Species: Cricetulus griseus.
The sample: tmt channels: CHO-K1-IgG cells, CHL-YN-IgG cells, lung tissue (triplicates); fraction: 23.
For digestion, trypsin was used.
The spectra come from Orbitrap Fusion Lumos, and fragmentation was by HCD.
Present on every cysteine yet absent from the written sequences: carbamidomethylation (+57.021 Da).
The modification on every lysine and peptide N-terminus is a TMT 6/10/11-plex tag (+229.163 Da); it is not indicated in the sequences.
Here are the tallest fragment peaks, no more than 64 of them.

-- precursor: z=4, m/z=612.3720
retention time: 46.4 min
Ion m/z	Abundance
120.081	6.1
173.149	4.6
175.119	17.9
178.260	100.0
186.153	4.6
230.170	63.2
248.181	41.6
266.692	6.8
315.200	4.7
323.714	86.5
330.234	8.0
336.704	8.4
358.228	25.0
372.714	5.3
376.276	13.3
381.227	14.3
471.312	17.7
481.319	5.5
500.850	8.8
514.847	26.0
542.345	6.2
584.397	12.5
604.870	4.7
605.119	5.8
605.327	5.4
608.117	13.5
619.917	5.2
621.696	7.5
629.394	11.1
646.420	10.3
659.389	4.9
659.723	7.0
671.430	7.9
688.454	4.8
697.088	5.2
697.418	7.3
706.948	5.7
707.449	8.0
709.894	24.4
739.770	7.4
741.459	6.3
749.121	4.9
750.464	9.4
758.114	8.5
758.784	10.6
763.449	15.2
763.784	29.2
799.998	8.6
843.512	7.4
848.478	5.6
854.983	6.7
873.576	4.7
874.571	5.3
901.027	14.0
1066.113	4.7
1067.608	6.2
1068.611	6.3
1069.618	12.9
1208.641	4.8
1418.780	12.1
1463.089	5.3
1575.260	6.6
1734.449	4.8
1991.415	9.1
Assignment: QLISKPLSSSVSN[Deamidated]NKR 99%
Modifications: deamidation on N13
Molecular formula: C98[13C]12H191N26[15N]3O32
Monoisotopic mass: 2445.4524 Da
Error: +2.7 ppm
Share of listed intensity explained: 57%
Cleavages seen: 13 of 15
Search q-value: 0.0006
Measured neutral mass: 2445.459 Da
Annotated peaks: y1 at 175.119, intact tag at 230.170, y2²⁺ at 266.692, y3-NH3²⁺ at 315.200, y3²⁺ at 323.714, a1 at 330.234, b1 at 358.228, y4-NH3²⁺ at 372.714, y4²⁺ at 381.227, b2 at 471.312, b5²⁺ at 514.847, b3 at 584.397, precursor-NH3⁴⁺ at 608.117, b7²⁺ at 619.917, y13³⁺ at 621.696, y3-NH3 at 629.394, y3 at 646.420, y14³⁺ at 659.389, y14³⁺ iso1 at 659.723, b4 at 671.430, y15³⁺ at 697.088, y15³⁺ iso1 at 697.418, b9²⁺ at 706.948, b9²⁺ iso1 at 707.449, y11²⁺ at 709.894, b10-H2O²⁺ at 741.459, b10²⁺ at 750.464, b15³⁺ at 758.114, b11²⁺ at 799.998, b12²⁺ at 843.512, y5 at 848.478, b13²⁺ at 901.027, y9 at 1208.641, y11 at 1418.780